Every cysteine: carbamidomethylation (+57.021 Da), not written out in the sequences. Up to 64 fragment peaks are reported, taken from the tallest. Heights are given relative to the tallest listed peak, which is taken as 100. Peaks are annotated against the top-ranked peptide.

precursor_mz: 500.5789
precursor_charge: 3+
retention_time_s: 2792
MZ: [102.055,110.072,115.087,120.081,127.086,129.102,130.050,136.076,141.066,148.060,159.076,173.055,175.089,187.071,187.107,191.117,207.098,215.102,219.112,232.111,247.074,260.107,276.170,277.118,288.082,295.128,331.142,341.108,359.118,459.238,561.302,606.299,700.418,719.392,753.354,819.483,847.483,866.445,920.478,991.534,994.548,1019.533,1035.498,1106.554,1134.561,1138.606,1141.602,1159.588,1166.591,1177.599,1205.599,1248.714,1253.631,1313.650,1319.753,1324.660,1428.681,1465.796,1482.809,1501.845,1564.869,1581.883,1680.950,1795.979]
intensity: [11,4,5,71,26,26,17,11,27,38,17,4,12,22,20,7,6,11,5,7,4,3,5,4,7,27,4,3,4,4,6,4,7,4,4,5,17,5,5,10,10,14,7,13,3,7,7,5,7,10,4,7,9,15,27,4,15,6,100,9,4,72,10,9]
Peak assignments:
- 102.055: immonium E
- 120.081: immonium F
- 130.050: y1-H2O
- 148.060: y1
- 159.076: a2
- 187.071: b2
- 277.118: y2-H2O
- 288.082: internal DGD
- 295.128: y2
- 331.142: internal CVA
- 341.108: b4-H2O
- 359.118: b4
- 459.238: internal KCVA
- 753.354: y6
- 866.445: y7
- 994.548: y8
- 1035.498: b9
- 1134.561: b10
- 1141.602: y9
- 1177.599: a11
- 1205.599: b11
- 1313.650: y11
- 1428.681: y12
Proposed peptide: ADGDFKIKCVAFE 0.99
Elemental formula: C67H102N16O21S
Theoretical neutral mass: 1498.7126 Da
Mass error: +1.5 ppm
Matched intensity: 36%
Bond coverage: 10 of 12
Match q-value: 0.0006
Order not shown by the fragments: G3-D4, K8-C9

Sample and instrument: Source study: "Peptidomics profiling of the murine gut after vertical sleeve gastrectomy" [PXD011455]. Sample from Mus musculus. Experimental condition: extract: 80% acetonitrile supernatant, HLB solid phase extraction, reduced and alkylated peptides. These are peptides measured without any protease digest. Instrument for these spectra: Q Exactive.